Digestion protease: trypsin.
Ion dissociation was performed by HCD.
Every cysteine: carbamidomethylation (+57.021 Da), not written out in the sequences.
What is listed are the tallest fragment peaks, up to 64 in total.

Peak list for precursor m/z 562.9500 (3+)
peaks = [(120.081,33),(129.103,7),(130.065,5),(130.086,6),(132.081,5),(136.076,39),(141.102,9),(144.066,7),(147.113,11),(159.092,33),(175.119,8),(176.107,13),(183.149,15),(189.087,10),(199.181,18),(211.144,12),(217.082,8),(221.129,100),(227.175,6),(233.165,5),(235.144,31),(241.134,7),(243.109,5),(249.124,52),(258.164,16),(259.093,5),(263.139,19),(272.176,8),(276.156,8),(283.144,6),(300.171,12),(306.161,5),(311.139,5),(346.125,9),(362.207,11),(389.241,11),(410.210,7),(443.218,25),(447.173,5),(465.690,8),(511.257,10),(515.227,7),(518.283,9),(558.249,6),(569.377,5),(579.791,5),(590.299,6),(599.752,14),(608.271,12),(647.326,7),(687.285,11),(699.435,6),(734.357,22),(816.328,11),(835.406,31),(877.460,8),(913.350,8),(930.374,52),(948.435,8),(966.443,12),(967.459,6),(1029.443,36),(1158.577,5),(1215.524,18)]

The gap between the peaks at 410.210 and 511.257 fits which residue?
Difference 101.047, in line with threonine (T) (residue mass 101.048).

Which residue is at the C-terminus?
Residue: lysine (K).

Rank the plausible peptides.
{"VYFTPLMTSEELEK": "secure, 99%"}

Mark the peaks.
  120.081 imm(F)
  129.103 y1-H2O
  130.086 y1-NH3
  136.076 imm(Y)
  147.113 y1
  235.144 a2
  263.139 b2
  276.156 y2
  346.125 int. SEE
  389.241 y3
  410.210 b3
  447.173 int. TSEE
  511.257 b4
  518.283 y4
  579.791 y10-H2O(2+)
  590.299 b5-H2O
  647.326 y5
  734.357 y6
  835.406 y7
  948.435 y8-H2O
  966.443 y8
  1158.577 y10-H2O
Another precursor seems to contribute: TFLIWVNEEDHMR [z=3] - y1 175.119, b2 249.124, y2 306.161, b3 362.207, y3 443.218, y4 558.249, y5 687.285, y6 816.328, y7 930.374, y8 1029.443, y9 1215.524